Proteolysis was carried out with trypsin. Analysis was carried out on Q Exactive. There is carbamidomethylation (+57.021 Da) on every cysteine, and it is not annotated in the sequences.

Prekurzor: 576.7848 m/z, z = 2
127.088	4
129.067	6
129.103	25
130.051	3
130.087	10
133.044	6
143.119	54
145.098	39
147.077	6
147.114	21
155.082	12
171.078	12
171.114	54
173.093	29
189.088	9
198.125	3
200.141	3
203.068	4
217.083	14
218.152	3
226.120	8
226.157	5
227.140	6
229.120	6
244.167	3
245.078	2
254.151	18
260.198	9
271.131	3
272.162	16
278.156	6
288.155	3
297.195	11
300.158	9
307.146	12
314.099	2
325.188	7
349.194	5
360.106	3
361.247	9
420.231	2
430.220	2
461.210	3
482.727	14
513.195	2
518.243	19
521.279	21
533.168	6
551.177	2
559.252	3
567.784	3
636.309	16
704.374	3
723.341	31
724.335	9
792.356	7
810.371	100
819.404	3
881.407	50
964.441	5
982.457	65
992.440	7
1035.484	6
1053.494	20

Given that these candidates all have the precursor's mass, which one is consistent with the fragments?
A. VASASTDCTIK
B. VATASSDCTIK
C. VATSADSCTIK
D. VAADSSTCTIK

Choice B, VATASSDCTIK. Ion types: b and y; matched: 8 for A, 12 for B, 10 for C and 7 for D.

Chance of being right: 99%
Fragment matches:
129.103 y1-H2O
130.087 y1-NH3
133.044 imm(C(cam))
143.119 a2
145.098 int AT-CO
147.114 y1
155.082 int AT-H2O
171.114 b2
173.093 int AT
203.068 int SD
244.167 a3
254.151 b3-H2O
260.198 y2
272.162 b3
325.188 b4-H2O
361.247 y3
482.727 y9-H2O(2+)
518.243 y10-H2O(2+)
521.279 y4
567.784 precursor-H2O(2+)
636.309 y5
723.341 y6
792.356 y7-H2O
810.371 y7
881.407 y8
964.441 y9-H2O
982.457 y9
1035.484 y10-H2O
1053.494 y10